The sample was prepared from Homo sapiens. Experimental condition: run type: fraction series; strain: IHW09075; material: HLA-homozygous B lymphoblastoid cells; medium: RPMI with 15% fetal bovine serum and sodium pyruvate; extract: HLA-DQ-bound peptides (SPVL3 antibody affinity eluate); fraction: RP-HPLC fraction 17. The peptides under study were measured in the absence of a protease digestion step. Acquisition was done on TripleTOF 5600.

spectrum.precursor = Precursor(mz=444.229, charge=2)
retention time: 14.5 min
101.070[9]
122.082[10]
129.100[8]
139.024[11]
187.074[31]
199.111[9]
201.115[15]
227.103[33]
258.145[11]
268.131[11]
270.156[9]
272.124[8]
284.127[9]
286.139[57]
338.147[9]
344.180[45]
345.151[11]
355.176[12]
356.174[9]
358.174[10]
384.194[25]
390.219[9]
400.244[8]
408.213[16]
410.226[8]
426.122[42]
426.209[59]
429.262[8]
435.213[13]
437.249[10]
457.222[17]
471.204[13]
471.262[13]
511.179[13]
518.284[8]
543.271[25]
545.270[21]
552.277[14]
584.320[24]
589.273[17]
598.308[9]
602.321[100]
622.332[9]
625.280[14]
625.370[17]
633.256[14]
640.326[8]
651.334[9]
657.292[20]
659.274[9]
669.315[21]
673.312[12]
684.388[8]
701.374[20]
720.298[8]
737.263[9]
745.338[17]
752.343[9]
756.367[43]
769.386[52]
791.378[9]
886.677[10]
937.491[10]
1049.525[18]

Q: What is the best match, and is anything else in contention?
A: GEVPSQASL
Conf.: very strong

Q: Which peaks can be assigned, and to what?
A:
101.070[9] imm Q
122.082[10] unassigned
129.100[8] unassigned
139.024[11] unassigned
187.074[31] b2
199.111[9] unassigned
201.115[15] unassigned
227.103[33] unassigned
258.145[11] a3
268.131[11] b3-H2O
270.156[9] unassigned
272.124[8] unassigned
284.127[9] unassigned
286.139[57] b3
338.147[9] unassigned
344.180[45] unassigned
345.151[11] unassigned
355.176[12] unassigned
356.174[9] unassigned
358.174[10] unassigned
384.194[25] int. PSQA
390.219[9] unassigned
400.244[8] unassigned
408.213[16] unassigned
410.226[8] unassigned
426.122[42] unassigned
426.209[59] unassigned
429.262[8] unassigned
435.213[13] precursor-H2O 2+
437.249[10] unassigned
457.222[17] unassigned
471.204[13] unassigned
471.262[13] unassigned
511.179[13] unassigned
518.284[8] unassigned
543.271[25] unassigned
545.270[21] unassigned
552.277[14] unassigned
584.320[24] y6-H2O
589.273[17] unassigned
598.308[9] unassigned
602.321[100] y6
622.332[9] unassigned
625.280[14] unassigned
625.370[17] unassigned
633.256[14] unassigned
640.326[8] unassigned
651.334[9] b7-H2O
657.292[20] unassigned
659.274[9] unassigned
669.315[21] b7
673.312[12] unassigned
684.388[8] unassigned
701.374[20] y7
720.298[8] unassigned
737.263[9] unassigned
745.338[17] unassigned
752.343[9] unassigned
756.367[43] b8
769.386[52] unassigned
791.378[9] unassigned
886.677[10] unassigned
937.491[10] unassigned
1049.525[18] unassigned

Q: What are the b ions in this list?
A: b2, b3, b7 and b8.

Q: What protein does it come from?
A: Zinc finger protein 18 (ZNF18, P17022), residues 317 to 325.

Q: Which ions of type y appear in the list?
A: y6 and y7.

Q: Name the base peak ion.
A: The ion observed at m/z 602.321 is y6. It represents the last 6 residues (PSQASL), charge 1+.